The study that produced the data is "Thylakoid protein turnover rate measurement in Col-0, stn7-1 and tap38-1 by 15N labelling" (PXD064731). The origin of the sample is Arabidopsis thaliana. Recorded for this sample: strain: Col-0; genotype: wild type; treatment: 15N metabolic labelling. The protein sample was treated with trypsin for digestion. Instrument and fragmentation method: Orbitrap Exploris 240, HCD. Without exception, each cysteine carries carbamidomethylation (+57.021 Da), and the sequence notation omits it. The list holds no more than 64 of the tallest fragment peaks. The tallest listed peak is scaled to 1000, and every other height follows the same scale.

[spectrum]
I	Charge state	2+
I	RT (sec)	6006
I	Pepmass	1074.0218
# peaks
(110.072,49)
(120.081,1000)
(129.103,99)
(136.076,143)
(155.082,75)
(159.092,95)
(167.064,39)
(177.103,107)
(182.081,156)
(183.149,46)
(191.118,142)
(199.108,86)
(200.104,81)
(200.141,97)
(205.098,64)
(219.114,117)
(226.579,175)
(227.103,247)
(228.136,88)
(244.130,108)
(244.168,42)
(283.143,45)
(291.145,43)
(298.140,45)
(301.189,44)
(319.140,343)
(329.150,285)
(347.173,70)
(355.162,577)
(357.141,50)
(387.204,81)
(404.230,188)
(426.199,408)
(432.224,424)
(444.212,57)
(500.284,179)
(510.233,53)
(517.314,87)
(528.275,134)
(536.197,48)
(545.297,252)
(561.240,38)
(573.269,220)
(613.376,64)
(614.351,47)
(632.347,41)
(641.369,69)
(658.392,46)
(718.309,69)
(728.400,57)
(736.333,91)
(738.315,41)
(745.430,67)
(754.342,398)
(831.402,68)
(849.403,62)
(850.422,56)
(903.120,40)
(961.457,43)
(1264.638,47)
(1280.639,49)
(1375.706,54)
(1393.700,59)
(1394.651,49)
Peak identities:
mz,ion
182.081,y1+
329.150,y2+
754.342,y6+
205.098,b2+
319.140,b3+
432.224,b4+
658.392,b6+
745.430,b7+
1393.700,b13+
510.233,y4-H2O+
736.333,y6-H2O+
641.369,b6-NH3+
728.400,b7-NH3+
177.103,a2+
291.145,a3+
404.230,a4+
191.118,int AF-CO
199.108,int PE-CO
200.104,int QA
200.141,int NL-CO
219.114,int AF
227.103,int PE
228.136,int NL
347.173,int QAF
355.162,int PEQ
426.199,int PEQA
573.269,int PEQAF
120.081,imm F
136.076,imm Y
Putative peptide: GFNLILSGEFDSLPEQAFY
Confidence: near certain
Other possibilities: none in contention
Modifications: none | Molecular formula: C101H143N21O31 | Intensity explained: 69% | Cleavages seen: 8 of 18 | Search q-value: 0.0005 | Specificity: one end was not made by the enzyme